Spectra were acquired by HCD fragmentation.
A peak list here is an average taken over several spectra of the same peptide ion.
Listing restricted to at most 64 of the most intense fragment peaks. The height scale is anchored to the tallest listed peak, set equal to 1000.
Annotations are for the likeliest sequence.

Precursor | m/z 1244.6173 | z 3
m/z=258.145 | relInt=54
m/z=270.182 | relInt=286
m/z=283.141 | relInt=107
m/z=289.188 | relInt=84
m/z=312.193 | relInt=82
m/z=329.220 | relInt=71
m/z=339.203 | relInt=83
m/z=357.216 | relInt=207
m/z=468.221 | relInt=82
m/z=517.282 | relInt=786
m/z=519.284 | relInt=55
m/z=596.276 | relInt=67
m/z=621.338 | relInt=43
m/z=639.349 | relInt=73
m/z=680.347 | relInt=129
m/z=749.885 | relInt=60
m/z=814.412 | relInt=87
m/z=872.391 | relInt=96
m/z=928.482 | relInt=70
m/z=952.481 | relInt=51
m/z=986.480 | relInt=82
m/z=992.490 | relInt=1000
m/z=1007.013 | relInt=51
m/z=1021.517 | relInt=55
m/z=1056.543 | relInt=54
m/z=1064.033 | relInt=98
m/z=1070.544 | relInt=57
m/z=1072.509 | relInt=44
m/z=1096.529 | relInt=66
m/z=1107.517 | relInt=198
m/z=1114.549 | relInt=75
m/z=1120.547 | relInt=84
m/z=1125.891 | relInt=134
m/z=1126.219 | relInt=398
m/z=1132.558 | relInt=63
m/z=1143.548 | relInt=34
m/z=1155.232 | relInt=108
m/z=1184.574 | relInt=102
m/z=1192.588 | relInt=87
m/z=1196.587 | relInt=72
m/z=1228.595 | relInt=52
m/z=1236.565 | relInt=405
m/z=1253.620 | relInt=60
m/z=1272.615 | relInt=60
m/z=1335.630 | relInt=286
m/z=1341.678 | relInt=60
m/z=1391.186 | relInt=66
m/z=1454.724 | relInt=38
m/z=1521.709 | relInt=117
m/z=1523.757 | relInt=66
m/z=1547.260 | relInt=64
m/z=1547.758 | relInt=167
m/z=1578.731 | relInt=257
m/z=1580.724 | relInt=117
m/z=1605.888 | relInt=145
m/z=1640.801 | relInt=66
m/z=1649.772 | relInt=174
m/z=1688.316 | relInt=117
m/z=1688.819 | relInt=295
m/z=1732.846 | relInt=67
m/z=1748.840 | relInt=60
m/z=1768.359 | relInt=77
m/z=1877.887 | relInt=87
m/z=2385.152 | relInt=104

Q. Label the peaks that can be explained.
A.
- 258.15: int VAS
- 270.18: b3
- 283.14: int PGQ
- 289.19: y3
- 329.22: a4
- 339.20: b4-H2O
- 357.22: b4
- 468.22: int PGQGQ
- 517.28: y5
- 596.28: int PGQGQQ
- 621.34: b7-H2O
- 639.35: b7
- 680.35: y6
- 952.48: b10
- 992.49: y9
- 1107.52: y10
- 1228.60: b12
- 1236.57: y11
- 1335.63: y12
- 1341.68: b13
- 1454.72: y26^2+
- 1521.71: y13
- 1523.76: b15-NH3
- 1547.26: y28^2+
- 1547.76: y28^2+ iso1
- 1578.73: y14
- 1649.77: y15
- 1688.32: y31^2+
- 1688.82: y31^2+ iso1
- 1748.84: y16
- 1877.89: y17

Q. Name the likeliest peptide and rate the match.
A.
- VVASPGQGQQFEIQASKVEVAGWVEDPNTYPMAAK | 0.99

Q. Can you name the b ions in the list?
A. b3, b4, b7, b10, b12 and b13.

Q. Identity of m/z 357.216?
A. m/z 357.216, ion b4, the first 4 residues (VVAS), charge 1+.

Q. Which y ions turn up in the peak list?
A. y3, y5, y6, y9, y10, y11, y12, y13, y14, y15, y16, y17, y26, y28 and y31.